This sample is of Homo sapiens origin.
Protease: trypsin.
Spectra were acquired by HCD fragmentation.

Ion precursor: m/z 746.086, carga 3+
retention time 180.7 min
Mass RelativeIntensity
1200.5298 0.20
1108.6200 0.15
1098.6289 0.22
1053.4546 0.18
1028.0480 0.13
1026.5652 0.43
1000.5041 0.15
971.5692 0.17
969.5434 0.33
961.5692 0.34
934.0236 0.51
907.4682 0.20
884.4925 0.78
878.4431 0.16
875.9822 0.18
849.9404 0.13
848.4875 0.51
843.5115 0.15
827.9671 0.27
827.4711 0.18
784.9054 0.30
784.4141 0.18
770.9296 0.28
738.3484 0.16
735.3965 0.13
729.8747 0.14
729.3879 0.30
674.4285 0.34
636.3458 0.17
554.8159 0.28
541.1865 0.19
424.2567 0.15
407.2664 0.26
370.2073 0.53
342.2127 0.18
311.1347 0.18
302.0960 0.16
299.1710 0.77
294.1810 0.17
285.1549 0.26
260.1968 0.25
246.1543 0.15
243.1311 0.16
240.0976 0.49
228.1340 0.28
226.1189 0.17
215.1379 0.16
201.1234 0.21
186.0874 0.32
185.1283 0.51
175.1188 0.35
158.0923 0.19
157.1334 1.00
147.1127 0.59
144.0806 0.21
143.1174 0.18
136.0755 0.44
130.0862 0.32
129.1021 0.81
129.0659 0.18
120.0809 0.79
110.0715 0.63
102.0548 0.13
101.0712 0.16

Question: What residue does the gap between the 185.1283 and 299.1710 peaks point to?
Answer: The observed gap, 114.0427, agrees with the residue mass of asparagine (N), 114.0429.

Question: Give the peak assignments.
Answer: [(147.11, "y1 +K"), (260.20, "y2 +L"), (407.27, "y3 +F"), (674.43, "y6 +PGL"), (848.49, "y8 +SS"), (961.57, "y9 +L"), (1098.63, "y10 +H"), (770.93, "y14(2+)"), (827.47, "y15(2+) +L"), (884.49, "y16(2+) +N"), (934.02, "y17(2+) +V"), (969.54, "y18(2+) +A"), (1026.57, "y19(2+) +N"), (185.13, "b2 +AL"), (299.17, "b3 +N"), (370.21, "b4 +A"), (129.10, "y1-H2O"), (130.09, "y1-NH3"), (875.98, "y16-NH3(2+)"), (157.13, "a2"), (342.21, "a4"), (158.09, "internal NA-CO"), (186.09, "internal NA"), (201.12, "internal LS"), (228.13, "internal LN"), (285.15, "internal NAV"), (102.05, "imm(E)"), (110.07, "imm(H)"), (120.08, "imm(F)"), (827.97, "y15(2+)+i")]

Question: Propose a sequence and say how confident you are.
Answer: {"ALNAVNLANKEHLSSPGLFLK": "99%"}